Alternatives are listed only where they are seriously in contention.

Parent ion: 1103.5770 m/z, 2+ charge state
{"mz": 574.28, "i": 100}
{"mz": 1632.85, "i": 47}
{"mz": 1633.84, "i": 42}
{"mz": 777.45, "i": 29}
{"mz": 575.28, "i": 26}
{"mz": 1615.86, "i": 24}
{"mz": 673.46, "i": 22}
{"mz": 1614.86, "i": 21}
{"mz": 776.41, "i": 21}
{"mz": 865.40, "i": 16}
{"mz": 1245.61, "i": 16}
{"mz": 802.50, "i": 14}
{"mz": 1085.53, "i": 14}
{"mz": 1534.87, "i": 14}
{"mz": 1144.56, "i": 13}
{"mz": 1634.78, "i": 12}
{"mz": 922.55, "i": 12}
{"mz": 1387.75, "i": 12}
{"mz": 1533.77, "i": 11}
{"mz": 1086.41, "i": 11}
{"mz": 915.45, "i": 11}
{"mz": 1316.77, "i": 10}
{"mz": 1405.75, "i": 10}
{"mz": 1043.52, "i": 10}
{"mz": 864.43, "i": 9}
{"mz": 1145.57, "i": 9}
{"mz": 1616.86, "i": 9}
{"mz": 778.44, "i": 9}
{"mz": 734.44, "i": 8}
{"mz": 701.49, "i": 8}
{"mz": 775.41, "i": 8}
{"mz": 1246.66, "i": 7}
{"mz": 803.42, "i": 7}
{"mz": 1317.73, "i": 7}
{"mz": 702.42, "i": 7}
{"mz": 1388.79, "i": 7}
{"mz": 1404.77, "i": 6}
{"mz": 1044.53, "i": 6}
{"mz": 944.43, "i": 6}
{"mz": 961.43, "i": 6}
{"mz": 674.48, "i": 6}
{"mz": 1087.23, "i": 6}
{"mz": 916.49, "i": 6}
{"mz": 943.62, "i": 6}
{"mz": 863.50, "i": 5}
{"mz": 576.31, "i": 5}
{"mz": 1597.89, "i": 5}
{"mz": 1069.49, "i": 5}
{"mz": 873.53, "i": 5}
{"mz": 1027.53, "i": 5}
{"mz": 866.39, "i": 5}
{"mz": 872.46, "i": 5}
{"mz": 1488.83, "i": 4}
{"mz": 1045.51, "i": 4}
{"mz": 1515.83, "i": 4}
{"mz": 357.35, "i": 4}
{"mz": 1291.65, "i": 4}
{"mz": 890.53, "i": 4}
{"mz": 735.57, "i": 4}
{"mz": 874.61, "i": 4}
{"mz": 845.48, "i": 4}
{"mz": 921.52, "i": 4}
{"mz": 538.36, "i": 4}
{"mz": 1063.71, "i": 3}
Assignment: TFILENTAATTQLEVPMQAK
Estimated confidence: 0.99
Could also be: none close
PTMs: none; Chemical formula: C97H160N24O32S; Theoretical neutral mass: 2205.1351 Da; Explained intensity: 66%; Order not shown by the fragments: T1-N6, P16-K20
Fragment assignments:
574.28,y5
673.46,y6
915.45,y8
1043.52,y9
1144.56,y10
1245.61,y11
1316.77,y12
1387.75,y13
1488.83,y14
890.53,b8
961.43,b9
1291.65,b12
1404.77,b13
1533.77,b14
1632.85,b15
701.49,b6-NH3
872.46,b8-H2O
873.53,b8-NH3
943.62,b9-H2O
944.43,b9-NH3
1515.83,b14-H2O
1614.86,b15-H2O
1615.86,b15-NH3
802.50,y7 or b7-NH3
575.28,y5 iso1
674.48,y6 iso1
916.49,y8 iso1
1246.66,y11 iso1
1317.73,y12 iso1
1388.79,y13 iso1
1534.87,b14 iso1
1616.86,b15-NH3 iso1
1633.84,b15 iso1

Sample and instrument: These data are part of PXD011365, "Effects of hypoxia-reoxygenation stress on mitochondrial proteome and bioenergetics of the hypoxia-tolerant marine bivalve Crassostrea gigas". This one is from Magallana gigas. Sample conditions: material: gill mitochondria; extract: phosphoprotein-enriched mitochondrial proteins. The enzyme used for digestion was trypsin. MS2 resolution: low (0.5 m/z tolerance).